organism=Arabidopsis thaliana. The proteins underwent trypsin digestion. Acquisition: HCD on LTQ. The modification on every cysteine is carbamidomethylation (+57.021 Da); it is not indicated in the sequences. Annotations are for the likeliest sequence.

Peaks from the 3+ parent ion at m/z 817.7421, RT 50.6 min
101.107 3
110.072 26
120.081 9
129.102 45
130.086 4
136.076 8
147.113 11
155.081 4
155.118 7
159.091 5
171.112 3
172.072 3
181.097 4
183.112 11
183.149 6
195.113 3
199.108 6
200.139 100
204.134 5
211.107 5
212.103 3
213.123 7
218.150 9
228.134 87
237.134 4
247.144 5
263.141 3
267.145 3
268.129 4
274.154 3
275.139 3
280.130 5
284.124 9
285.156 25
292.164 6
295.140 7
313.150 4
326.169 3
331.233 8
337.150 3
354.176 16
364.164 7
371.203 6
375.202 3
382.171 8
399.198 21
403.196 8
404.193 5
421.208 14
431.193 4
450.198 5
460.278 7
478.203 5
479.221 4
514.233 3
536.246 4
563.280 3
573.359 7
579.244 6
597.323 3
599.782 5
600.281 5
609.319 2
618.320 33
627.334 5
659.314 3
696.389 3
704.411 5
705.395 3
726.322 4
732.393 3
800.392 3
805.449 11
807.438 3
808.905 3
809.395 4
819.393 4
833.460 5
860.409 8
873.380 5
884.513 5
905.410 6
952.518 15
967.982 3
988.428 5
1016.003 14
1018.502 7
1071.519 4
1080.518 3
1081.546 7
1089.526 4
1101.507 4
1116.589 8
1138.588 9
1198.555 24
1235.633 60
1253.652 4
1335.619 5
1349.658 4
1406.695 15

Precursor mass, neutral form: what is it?
2450.204 Da, obtained as 3 × (m/z − 1.00728).

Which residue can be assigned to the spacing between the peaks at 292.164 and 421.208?
The interval measures 129.044 and matches glutamate (E), residue mass 129.043.

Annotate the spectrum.
y1 (147.113); y2 (204.134); y3 (364.164); y4 (478.203); y6 (726.322); y7 (873.380); y8 (988.428); y9 (1101.507); y10 (1198.555); y10++ (599.782); y11 (1335.619); y15++ (860.409); y18++ (1016.003); y19++ (1080.518); b2 (292.164); b3 (421.208); b3++ (211.107); b6 (732.393); b10 (1116.589); b11 (1253.652); b11++ (627.334); y1-H2O (129.102); y1-NH3 (130.086); y11-H2O++ (659.314); y19-H2O++ (1071.519); b2-H2O (274.154); b2-NH3 (275.139); b3-H2O (403.196); b11-H2O (1235.633); b11-H2O++ (618.320); a1 (101.107); internal-PLD (326.169); internal-PTIGVE (597.323); immonium H (110.072); immonium F (120.081); immonium Y (136.076); y10++ iso1 (600.281)

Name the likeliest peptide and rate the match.
KYEPTIGVEVHPLDFFTNCGK 99%

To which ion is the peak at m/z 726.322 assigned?
The ion y6 accounts for m/z 726.322: the last 6 residues (FTNCGK), charge 1+.

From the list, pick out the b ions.
b2, b3, b6, b10 and b11.

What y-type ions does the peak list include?
y1, y2, y3, y4, y6, y7, y8, y9, y10, y11, y15, y18 and y19.